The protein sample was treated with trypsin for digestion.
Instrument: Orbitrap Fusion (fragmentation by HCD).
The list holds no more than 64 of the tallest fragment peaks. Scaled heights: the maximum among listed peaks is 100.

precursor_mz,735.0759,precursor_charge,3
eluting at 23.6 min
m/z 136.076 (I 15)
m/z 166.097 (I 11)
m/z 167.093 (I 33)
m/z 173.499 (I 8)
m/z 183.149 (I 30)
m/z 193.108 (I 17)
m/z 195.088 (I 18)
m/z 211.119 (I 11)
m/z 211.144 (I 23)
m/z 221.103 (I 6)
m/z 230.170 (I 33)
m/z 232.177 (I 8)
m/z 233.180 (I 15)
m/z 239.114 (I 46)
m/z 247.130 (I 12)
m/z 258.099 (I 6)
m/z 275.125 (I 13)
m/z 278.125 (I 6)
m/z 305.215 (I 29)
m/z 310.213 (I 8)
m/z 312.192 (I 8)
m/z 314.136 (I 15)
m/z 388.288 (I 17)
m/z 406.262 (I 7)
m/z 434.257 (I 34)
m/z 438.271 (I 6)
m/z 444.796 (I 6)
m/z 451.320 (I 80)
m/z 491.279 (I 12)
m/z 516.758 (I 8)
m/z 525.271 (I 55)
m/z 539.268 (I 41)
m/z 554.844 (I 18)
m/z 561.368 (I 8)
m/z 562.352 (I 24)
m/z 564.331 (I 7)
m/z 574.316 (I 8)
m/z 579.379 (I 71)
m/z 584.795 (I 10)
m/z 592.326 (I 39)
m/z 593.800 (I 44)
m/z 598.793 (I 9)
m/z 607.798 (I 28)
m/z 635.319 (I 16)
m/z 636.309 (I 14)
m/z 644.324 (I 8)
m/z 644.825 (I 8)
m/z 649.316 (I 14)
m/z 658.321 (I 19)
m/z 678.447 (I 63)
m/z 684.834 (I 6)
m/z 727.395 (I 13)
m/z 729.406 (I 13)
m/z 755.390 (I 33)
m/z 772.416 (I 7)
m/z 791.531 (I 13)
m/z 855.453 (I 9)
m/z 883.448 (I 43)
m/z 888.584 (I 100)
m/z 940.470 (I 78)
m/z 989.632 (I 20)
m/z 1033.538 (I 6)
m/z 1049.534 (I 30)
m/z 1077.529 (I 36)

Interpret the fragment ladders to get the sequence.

The precursor, m/z 735.0759 with charge state 3+, has neutral mass 2202.206 Da.

y ladder as read from the C-terminus, with water plus a proton (19.018) as the base:
y1 451.320: +432.302 = K(+304.21)
y2 579.379: +128.059 = Q
y3 678.447: +99.068 = V
y4 791.531: +113.084 = L/I
y5 888.584: +97.053 = P
y6 989.632: +101.048 = T
End of the y ladder to MH+: 1213.58 = a stretch that the mass alone does not identify

b series, reading in from the N-terminus, initial value a proton (1.007):
b1 434.257: +433.250 = E with the terminal +304.21
b2 491.279: +57.022 = G
b3 592.326: +101.047 = T
b4 755.390: +163.064 = Y
b5 883.448: +128.058 = Q
b6 940.470: +57.022 = G
b7 1077.529: +137.059 = H

Between the cleavages of b 1077.529 and y 989.632, by the precursor mass: 137.06 = H

matched_peptide = [TMTpro]-EGTYQGHHTPIVQK[TMTpro]; calculated_mass = 2202.204 Da. Note that the steps do not separate L from I.

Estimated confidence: 0.99
Fragment assignments: {"y5": 888.584, "y1": 451.320, "b6": 940.470, "y2": 579.379, "y3": 678.447, "int HT": 239.114, "b5": 883.448, "b7++": 539.268, "b3": 592.326, "b7": 1077.529, "b1": 434.257, "int GH-CO": 167.093, "b4": 755.390, "int PI-CO": 183.149, "a7": 1049.534, "whole tag": 305.215, "b8++": 607.798, "y2-NH3": 562.352, "int PI": 211.144, "y6": 989.632, "b9++": 658.321, "y7-H2O++": 554.844, "int GH": 195.088, "Imm-Y": 136.076, "b9-H2O++": 649.316, "prec-NH3+++": 729.406, "a4": 727.395, "int HH": 275.125, "y4": 791.531, "b2": 491.279, "int HH-CO": 247.130, "int HT-CO": 211.119, "b8-H2O++": 598.793, "a5": 855.453, "b3-H2O": 574.316, "int TPI": 312.192, "int PIV": 310.213, "y2-H2O": 561.368, "a1": 406.262, "a3": 564.331, "int HT-H2O": 221.103, "int PIVQ": 438.271, "y5++": 444.796}